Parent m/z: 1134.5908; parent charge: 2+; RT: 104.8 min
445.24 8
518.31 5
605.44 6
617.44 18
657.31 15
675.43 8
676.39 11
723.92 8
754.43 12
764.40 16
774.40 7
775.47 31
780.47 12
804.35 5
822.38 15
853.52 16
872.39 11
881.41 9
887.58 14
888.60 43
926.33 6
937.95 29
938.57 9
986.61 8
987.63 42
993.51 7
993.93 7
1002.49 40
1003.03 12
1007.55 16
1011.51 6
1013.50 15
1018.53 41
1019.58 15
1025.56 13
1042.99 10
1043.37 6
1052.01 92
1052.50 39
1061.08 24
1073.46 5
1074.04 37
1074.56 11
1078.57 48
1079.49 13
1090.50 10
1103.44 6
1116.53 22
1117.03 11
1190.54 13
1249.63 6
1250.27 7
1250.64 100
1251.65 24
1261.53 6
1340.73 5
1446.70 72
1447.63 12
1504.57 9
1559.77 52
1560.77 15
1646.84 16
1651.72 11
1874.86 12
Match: (+304.21)-NVVFDQAGDPVLSDIEVF (very strong)
Formula: C97[13C]7H159N21[15N]2O33
Monoisotopic mass: 2267.1646 Da
Intensity explained: 43%
Bond coverage: 10 of 17
Protein match: Dipeptide-binding ABC transporter, periplasmic substrate-binding component (KY5_5211, A0A291QEU3)
Organism: Streptomyces formicae
Precursor neutral mass: 2267.167 Da
Residues whose order the peaks leave open: N1-V2, D5-Q6, G8-D9, P10-V11, D14-I15, E16-F18
Peak annotations:
ion	m/z
b_2+	518.31
b_3+	617.44
b_4+	764.40
y_7-H2O+	804.35
y_7+	822.38
b_6+	1007.55
y_9+	1018.53
y_9+ isotope	1019.58
b_7+	1078.57
b_7+ isotope	1079.49
y_11+	1190.54
b_9+	1250.64
b_9+ isotope	1251.65
y_12+	1261.53
b_11+	1446.70
b_11+ isotope	1447.63
y_14+	1504.57
b_12+	1559.77
b_12+ isotope	1560.77
b_13+	1646.84
y_15+	1651.72
b_15+	1874.86

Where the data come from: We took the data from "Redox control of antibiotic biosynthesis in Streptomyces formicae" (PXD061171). This one is from Streptomyces formicae. Experimental condition: material: whole-cell biomass; medium: SFM agar; time: 5 days growth. Peptides were generated by digestion with trypsin. The mass spectrometer used was Orbitrap Eclipse, with CID as the fragmentation method. Expect fragment mass errors of up to 0.5 m/z.